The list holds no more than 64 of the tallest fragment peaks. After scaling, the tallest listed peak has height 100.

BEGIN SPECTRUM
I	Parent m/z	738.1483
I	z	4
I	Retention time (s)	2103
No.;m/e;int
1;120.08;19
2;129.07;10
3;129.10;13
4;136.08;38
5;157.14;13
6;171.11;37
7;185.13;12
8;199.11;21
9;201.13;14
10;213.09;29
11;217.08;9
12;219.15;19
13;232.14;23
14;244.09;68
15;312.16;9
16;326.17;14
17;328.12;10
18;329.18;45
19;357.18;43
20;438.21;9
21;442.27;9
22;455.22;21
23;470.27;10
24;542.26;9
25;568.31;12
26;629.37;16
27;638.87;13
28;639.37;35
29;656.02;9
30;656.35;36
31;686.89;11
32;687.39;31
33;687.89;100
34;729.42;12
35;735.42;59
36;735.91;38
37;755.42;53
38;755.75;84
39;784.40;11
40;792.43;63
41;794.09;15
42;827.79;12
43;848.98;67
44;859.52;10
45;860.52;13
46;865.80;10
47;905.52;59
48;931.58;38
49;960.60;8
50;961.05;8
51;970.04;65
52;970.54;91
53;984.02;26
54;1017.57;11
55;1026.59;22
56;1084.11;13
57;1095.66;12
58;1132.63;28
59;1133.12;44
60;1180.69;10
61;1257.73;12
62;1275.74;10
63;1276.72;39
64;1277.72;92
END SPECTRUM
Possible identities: {"AGDIITDPDIEILNPDLKIATLDRDGR": "99%"}
Calculated mass: 2948.5455 Da
Precursor error: +6.3 ppm
Bonds covered: 12 of 26
Protein's organism: Acididesulfobacillus acetoxydans
Precursor neutral mass: 2948.564 Da
Explained peaks: b2 129.07; y2 232.14; b3 244.09; int. PDI 326.17; int. DPD 328.12; a4 329.18; b4 357.18; int. PDIE 455.22; y11 2+ 629.37; y12 2+ 686.89; y20 3+ 755.42; y20 3+ iso1 755.75; y14 2+ 792.43; y15 2+ 848.98; y16 2+ 905.52; y17 2+ 970.04; y17 2+ iso1 970.54; y18-H2O 2+ 1017.57; y18 2+ 1026.59; y20 2+ 1132.63; y20 2+ iso1 1133.12; y11 1257.73

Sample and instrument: The origin of the sample is Acididesulfobacillus acetoxydans. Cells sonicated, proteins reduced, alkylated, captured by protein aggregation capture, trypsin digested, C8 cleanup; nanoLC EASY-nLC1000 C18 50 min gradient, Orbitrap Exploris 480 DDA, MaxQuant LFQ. The sample: strain: DSM 29876; material: cells; medium: anoxic basal medium with glycerol and yeast extract; time: mid-exponential phase; treatment: nitrate as electron acceptor (20 mM nitrate). Protease for the digest: trypsin. Fragmentation: HCD; instrument: Orbitrap Exploris 480.